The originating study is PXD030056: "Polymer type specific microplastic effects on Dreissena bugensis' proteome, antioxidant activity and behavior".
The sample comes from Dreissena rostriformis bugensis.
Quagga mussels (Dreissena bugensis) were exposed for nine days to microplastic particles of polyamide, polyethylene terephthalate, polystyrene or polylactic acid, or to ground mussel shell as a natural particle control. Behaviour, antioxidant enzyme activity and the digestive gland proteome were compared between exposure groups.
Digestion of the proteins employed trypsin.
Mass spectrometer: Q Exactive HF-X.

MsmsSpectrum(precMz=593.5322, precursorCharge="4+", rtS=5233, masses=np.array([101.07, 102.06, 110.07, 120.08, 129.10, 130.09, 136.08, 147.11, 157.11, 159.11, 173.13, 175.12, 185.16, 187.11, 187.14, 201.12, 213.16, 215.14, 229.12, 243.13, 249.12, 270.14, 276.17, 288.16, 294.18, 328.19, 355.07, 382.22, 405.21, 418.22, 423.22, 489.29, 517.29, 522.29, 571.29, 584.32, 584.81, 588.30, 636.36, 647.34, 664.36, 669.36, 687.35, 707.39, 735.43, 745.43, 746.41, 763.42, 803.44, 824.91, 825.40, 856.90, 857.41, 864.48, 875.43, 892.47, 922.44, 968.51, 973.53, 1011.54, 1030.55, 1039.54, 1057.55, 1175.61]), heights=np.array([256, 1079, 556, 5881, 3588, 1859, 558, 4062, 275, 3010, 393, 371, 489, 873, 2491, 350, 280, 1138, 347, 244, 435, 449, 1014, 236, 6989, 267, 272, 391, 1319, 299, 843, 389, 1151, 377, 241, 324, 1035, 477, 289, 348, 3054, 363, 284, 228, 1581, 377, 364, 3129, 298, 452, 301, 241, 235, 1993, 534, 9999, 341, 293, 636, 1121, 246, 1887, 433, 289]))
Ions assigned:
- 147.11: y1 +K
- 294.18: y2 +F
- 1175.61: y9
- 588.30: y9²⁺
- 856.90: y13²⁺
- 187.11: b2 +SV
- 288.16: b3 +T
- 129.10: y1-H2O
- 130.09: y1-NH3
- 276.17: y2-H2O
- 270.14: b3-H2O
- 159.11: a2
- 101.07: Q immonium
- 102.06: E immonium
- 110.07: H immonium
- 120.08: F immonium
Sequence: SVTLEEFENM[Oxidation]PHM[Oxidation]KPQFFK
Reliability: 90%
Other possibilities: -
Molecular formula: C107H159N25O32S2 | Theoretical neutral mass: 2370.1024 Da | Bond coverage: 6 of 18 | Observed mass: 2370.100 Da
Probably co-isolated: RNFVFVEFK [z=2] - b3 418.22, y3 423.22, b4 517.29, y4 522.29, b5 664.36, b6 763.42, b7 892.47, b8 1039.54